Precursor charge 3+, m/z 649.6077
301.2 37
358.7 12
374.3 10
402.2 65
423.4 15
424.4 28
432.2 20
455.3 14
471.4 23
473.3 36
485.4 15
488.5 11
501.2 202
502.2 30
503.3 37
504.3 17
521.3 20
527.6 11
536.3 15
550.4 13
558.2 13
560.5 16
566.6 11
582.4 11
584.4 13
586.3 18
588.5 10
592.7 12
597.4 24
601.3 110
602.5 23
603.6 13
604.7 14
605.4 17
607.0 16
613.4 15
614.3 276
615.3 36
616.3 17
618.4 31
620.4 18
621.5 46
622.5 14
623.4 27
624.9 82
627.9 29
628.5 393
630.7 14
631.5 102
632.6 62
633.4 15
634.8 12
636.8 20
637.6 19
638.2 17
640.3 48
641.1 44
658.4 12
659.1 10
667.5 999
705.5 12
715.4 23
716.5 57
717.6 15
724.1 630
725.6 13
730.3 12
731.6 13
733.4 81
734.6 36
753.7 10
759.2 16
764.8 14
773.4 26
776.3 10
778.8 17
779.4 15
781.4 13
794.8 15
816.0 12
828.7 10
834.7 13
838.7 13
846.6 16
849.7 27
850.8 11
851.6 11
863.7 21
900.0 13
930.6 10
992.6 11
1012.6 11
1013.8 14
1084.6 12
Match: C(pyrocam)EEVIPDEEFDPQNSR
ID confidence: 0.70
Measured neutral mass: 1945.801 Da
Identified fragments:
m/z 667.5: y11++
m/z 724.1: y12++
m/z 614.3: b5+
m/z 501.2: b4+
m/z 601.3: y5+
m/z 402.2: b3+
m/z 716.5: y6+
m/z 301.2: y5++
m/z 615.3: b5+ isotope
m/z 502.2: b4+ isotope
m/z 773.4: y13++
m/z 602.5: y5+ isotope
m/z 717.6: y6+ isotope

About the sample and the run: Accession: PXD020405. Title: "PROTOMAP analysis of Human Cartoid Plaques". Organism: Homo sapiens. The study compares the proteome of ruptured (ulcerated) regions of human carotid atherosclerotic plaques with stable plaque tissue from the same specimens, using the PROTOMAP approach. Conditions of this sample: material: carotid atherosclerotic plaque tissue; clinical group: carotid atherosclerosis; method: SDS-PAGE in-gel tryptic digest, label-free LC-MS/MS; fraction: gel band 1. Digestion: trypsin. Note that fragmentation was by CID. MS2 resolution: low (0.5 m/z tolerance).